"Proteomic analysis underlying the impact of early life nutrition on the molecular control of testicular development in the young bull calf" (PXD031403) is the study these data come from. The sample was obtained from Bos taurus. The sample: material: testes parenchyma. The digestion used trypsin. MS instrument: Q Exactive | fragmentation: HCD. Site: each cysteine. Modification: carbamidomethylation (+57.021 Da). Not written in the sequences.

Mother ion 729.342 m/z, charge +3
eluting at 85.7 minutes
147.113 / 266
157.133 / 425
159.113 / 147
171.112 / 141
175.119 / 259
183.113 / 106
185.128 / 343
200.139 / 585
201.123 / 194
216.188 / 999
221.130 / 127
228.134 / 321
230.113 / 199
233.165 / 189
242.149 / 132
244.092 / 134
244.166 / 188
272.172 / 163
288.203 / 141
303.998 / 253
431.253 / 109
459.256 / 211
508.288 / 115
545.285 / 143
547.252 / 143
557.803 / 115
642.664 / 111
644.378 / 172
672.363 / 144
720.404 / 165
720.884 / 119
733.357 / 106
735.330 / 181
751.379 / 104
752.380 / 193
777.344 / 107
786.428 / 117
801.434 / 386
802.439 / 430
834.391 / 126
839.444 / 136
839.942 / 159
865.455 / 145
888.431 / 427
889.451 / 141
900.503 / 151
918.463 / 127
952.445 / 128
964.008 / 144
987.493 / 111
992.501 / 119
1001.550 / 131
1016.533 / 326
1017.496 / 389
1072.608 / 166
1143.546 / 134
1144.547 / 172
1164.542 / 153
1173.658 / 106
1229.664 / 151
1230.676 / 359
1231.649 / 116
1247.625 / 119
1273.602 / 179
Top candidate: SVTQMVMGSTFEDEQEVIR
Chance of being right: 90%
Modified residues: none | Monoisotopic mass: 2185.0031 Da | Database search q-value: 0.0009 | From protein: Cytochrome P450 20A1 (CYP20A1, Q5E980) | Protein's organism: Bos taurus | Neutral mass: 2185.004 Da
Interpreted peaks: 159.113 (a2) | 175.119 (y1) | 288.203 (y2) | 547.252 (b5) | 644.378 (y5) | 834.391 (b8) | 888.431 (y7) | 1017.496 (y8) | 1164.542 (y9)